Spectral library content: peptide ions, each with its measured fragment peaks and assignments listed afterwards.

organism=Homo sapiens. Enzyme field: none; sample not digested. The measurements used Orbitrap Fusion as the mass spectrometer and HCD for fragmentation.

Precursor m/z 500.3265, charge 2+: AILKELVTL
84.0807:97 <imm. K-NH3>|86.0964:1000 <imm. L/I>|87.0552:63|110.0713:170|118.0863:195|128.1070:42|129.1023:75|132.1019:212 <y1>|
157.1336:208 <a2>|167.0929:32|173.1286:979|180.1021:30|185.1286:133 <b2>|187.1443:34|195.0879:82|201.1236:342|
215.1393:49 <y2-H2O>|231.1706:157|233.1499:337 <y2>|242.1866:32|251.1506:39|261.1270:42|290.1616:31|308.1721:257|
314.2079:48 <y3-H2O>|316.1772:28|371.2293:32 <internal-LKE>|384.7078:91|393.2614:45|421.2564:83|427.2526:90|434.7794:68 <b8++>|
441.2500:182|455.2076:66|467.7902:47|470.2979:42 <internal-KELV>|476.2983:29|476.7867:48|480.2930:46|490.7845:47|
491.2857:56|491.3228:43 <parent-H2O++>|504.2934:64|508.2883:53|555.3502:46 <b5>|568.2918:177|583.3820:39|617.3776:35|
621.3723:104|653.3807:44|668.4344:105 <b6>|681.3754:76|684.4291:38 <y6-H2O>|685.3704:101|702.4401:31 <y6>|704.4092:37|
734.4560:43|767.5021:306 <b7>|768.4072:384|798.4539:332|815.5231:146 <y7>|850.5397:31 <b8-H2O>|868.5496:129 <b8>|881.4908:204
Match confidence: confident, 99%